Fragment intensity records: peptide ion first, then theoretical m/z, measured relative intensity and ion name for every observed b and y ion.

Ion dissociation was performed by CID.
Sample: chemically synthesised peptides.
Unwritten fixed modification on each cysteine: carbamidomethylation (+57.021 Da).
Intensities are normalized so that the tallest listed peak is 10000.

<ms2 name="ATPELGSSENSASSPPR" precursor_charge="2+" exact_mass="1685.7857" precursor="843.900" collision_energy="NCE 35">
<ms2>
  <pt MZ="270.145" y="3" ann="b3"/>
  <pt MZ="272.172" y="36" ann="y2"/>
  <pt MZ="369.224" y="1832" ann="y3"/>
  <pt MZ="399.187" y="95" ann="b4"/>
  <pt MZ="408.204" y="2" ann="y8++"/>
  <pt MZ="456.257" y="640" ann="y4"/>
  <pt MZ="512.271" y="299" ann="b5"/>
  <pt MZ="543.289" y="622" ann="y5"/>
  <pt MZ="569.293" y="158" ann="b6"/>
  <pt MZ="588.268" y="9" ann="y12++"/>
  <pt MZ="614.326" y="297" ann="y6"/>
  <pt MZ="644.810" y="114" ann="y13++"/>
  <pt MZ="656.325" y="199" ann="b7"/>
  <pt MZ="701.358" y="283" ann="y7"/>
  <pt MZ="709.331" y="17" ann="y14++"/>
  <pt MZ="743.357" y="203" ann="b8"/>
  <pt MZ="757.858" y="10000" ann="y15++"/>
  <pt MZ="808.382" y="103" ann="y16++"/>
  <pt MZ="815.401" y="521" ann="y8"/>
  <pt MZ="872.400" y="138" ann="b9"/>
  <pt MZ="944.443" y="490" ann="y9"/>
  <pt MZ="986.443" y="150" ann="b10"/>
  <pt MZ="1031.475" y="616" ann="y10"/>
  <pt MZ="1073.475" y="181" ann="b11"/>
  <pt MZ="1118.507" y="582" ann="y11"/>
  <pt MZ="1144.512" y="343" ann="b12"/>
  <pt MZ="1175.529" y="1528" ann="y12"/>
  <pt MZ="1231.544" y="355" ann="b13"/>
  <pt MZ="1288.613" y="398" ann="y13"/>
  <pt MZ="1318.576" y="1346" ann="b14"/>
  <pt MZ="1415.629" y="41" ann="b15"/>
  <pt MZ="1417.655" y="34" ann="y14"/>
  <pt MZ="1512.681" y="20" ann="b16"/>
  <pt MZ="1514.708" y="76" ann="y15"/>
</ms2>
</ms2>

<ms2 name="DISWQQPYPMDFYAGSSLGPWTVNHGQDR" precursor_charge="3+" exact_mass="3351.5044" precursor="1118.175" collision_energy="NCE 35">
<ms2>
  <pt MZ="363.668" y="8" ann="y6++"/>
  <pt MZ="413.202" y="41" ann="y7++"/>
  <pt MZ="418.204" y="35" ann="y3"/>
  <pt MZ="475.226" y="28" ann="y4"/>
  <pt MZ="502.230" y="113" ann="b4"/>
  <pt MZ="556.765" y="52" ann="y9++"/>
  <pt MZ="605.292" y="83" ann="y10++"/>
  <pt MZ="612.285" y="122" ann="y5"/>
  <pt MZ="630.288" y="157" ann="b5"/>
  <pt MZ="633.802" y="196" ann="y11++"/>
  <pt MZ="690.344" y="75" ann="y12++"/>
  <pt MZ="726.328" y="117" ann="y6"/>
  <pt MZ="733.860" y="98" ann="y13++"/>
  <pt MZ="758.347" y="752" ann="b6"/>
  <pt MZ="777.376" y="261" ann="y14++"/>
  <pt MZ="805.887" y="224" ann="y15++"/>
  <pt MZ="825.396" y="74" ann="y7"/>
  <pt MZ="841.406" y="401" ann="y16++"/>
  <pt MZ="855.400" y="28" ann="b7"/>
  <pt MZ="922.937" y="253" ann="y17++"/>
  <pt MZ="926.444" y="148" ann="y8"/>
  <pt MZ="996.472" y="512" ann="y18++"/>
  <pt MZ="1018.463" y="293" ann="b8"/>
  <pt MZ="1053.985" y="757" ann="y19++"/>
  <pt MZ="1168.032" y="1665" ann="y21++"/>
  <pt MZ="1209.576" y="113" ann="y10"/>
  <pt MZ="1246.556" y="141" ann="b10"/>
  <pt MZ="1249.563" y="283" ann="y22++"/>
  <pt MZ="1266.597" y="221" ann="y11"/>
  <pt MZ="1298.090" y="10000" ann="y23++"/>
  <pt MZ="1361.583" y="449" ann="b11"/>
  <pt MZ="1362.119" y="449" ann="y24++"/>
  <pt MZ="1379.682" y="170" ann="y12"/>
  <pt MZ="1426.148" y="677" ann="y25++"/>
  <pt MZ="1439.650" y="90" ann="b25++"/>
  <pt MZ="1466.714" y="41" ann="y13"/>
  <pt MZ="1468.161" y="126" ann="b26++"/>
  <pt MZ="1508.651" y="66" ann="b12"/>
  <pt MZ="1519.188" y="100" ann="y26++"/>
  <pt MZ="1553.745" y="210" ann="y14"/>
  <pt MZ="1589.704" y="153" ann="b28++"/>
  <pt MZ="1610.767" y="9" ann="y15"/>
  <pt MZ="1619.246" y="71" ann="y28++"/>
  <pt MZ="1671.715" y="21" ann="b13"/>
  <pt MZ="1681.804" y="50" ann="y16"/>
  <pt MZ="1742.752" y="50" ann="b14"/>
  <pt MZ="1799.773" y="21" ann="b15"/>
  <pt MZ="1844.867" y="20" ann="y17"/>
  <pt MZ="1886.805" y="31" ann="b16"/>
  <pt MZ="1991.936" y="53" ann="y18"/>
</ms2>
</ms2>

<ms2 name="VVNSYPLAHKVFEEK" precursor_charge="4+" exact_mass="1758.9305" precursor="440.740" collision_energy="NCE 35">
<ms2>
  <pt MZ="147.113" y="45" ann="y1"/>
  <pt MZ="199.144" y="3308" ann="b2"/>
  <pt MZ="203.103" y="49" ann="y3++"/>
  <pt MZ="260.481" y="140" ann="y6+++"/>
  <pt MZ="276.155" y="660" ann="y2"/>
  <pt MZ="306.168" y="55" ann="y7+++"/>
  <pt MZ="313.187" y="410" ann="b3"/>
  <pt MZ="326.171" y="130" ann="y5++"/>
  <pt MZ="329.847" y="145" ann="y8+++"/>
  <pt MZ="370.542" y="45" ann="b10+++"/>
  <pt MZ="390.219" y="201" ann="y6++"/>
  <pt MZ="399.892" y="7148" ann="y10+++"/>
  <pt MZ="400.219" y="7148" ann="b4"/>
  <pt MZ="403.564" y="100" ann="b11+++"/>
  <pt MZ="405.198" y="67" ann="y3"/>
  <pt MZ="454.247" y="528" ann="y11+++"/>
  <pt MZ="458.748" y="512" ann="y7++"/>
  <pt MZ="483.258" y="1742" ann="y12+++"/>
  <pt MZ="491.261" y="37" ann="b9++"/>
  <pt MZ="494.267" y="1261" ann="y8++"/>
  <pt MZ="495.601" y="477" ann="b13+++"/>
  <pt MZ="538.616" y="325" ann="b14+++"/>
  <pt MZ="550.809" y="1201" ann="y9++"/>
  <pt MZ="552.266" y="50" ann="y4"/>
  <pt MZ="554.295" y="4348" ann="y14+++"/>
  <pt MZ="563.282" y="455" ann="b5"/>
  <pt MZ="599.335" y="10000" ann="y10++"/>
  <pt MZ="604.843" y="202" ann="b11++"/>
  <pt MZ="651.335" y="292" ann="y5"/>
  <pt MZ="660.335" y="309" ann="b6"/>
  <pt MZ="678.377" y="12" ann="b12++"/>
  <pt MZ="680.867" y="4392" ann="y11++"/>
  <pt MZ="724.383" y="1484" ann="y12++"/>
  <pt MZ="773.419" y="66" ann="b7"/>
  <pt MZ="779.430" y="55" ann="y6"/>
  <pt MZ="781.404" y="215" ann="y13++"/>
  <pt MZ="916.489" y="14" ann="y7"/>
  <pt MZ="987.526" y="9" ann="y8"/>
</ms2>
</ms2>